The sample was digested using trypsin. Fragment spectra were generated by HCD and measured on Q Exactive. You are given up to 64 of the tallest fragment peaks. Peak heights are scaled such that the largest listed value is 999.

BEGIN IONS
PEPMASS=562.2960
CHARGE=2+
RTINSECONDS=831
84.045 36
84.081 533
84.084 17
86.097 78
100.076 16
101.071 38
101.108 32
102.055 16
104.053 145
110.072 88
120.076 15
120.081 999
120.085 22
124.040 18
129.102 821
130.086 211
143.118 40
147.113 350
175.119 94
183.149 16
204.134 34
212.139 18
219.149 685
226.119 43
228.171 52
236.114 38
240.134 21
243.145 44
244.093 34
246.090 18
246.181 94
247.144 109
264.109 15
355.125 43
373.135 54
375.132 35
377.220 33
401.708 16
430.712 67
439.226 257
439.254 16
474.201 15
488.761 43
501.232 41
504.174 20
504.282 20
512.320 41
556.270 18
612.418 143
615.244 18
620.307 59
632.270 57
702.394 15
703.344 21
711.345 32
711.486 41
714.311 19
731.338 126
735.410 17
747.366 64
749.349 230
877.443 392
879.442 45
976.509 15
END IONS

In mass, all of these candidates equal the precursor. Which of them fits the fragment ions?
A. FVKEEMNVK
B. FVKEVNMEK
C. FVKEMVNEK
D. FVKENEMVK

D (FVKENEMVK). b and y ions matched in the spectrum: 10 for A, 9 for B, 9 for C and 12 for D.

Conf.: 99%
Ions assigned:
* 147.113 = y1
* 246.181 = y2
* 377.220 = y3
* 620.307 = y5
* 749.349 = y6
* 877.443 = y7
* 439.226 = y7^2
* 976.509 = y8
* 488.761 = y8^2
* 247.144 = b2
* 504.282 = b4
* 747.366 = b6
* 129.102 = y1-18
* 130.086 = y1-17
* 228.171 = y2-18
* 731.338 = y6-18
* 430.712 = y7-17^2
* 219.149 = a2
* 244.093 = internal EN
* 355.125 = internal ENE-18
* 373.135 = internal ENE
* 375.132 = internal NEM
* 474.201 = internal NEMV
* 501.232 = internal KENE
* 504.174 = internal ENEM
* 84.045 = imm E-18
* 84.081 = imm K-17
* 101.108 = imm K
* 102.055 = imm E
* 104.053 = imm M
* 120.081 = imm F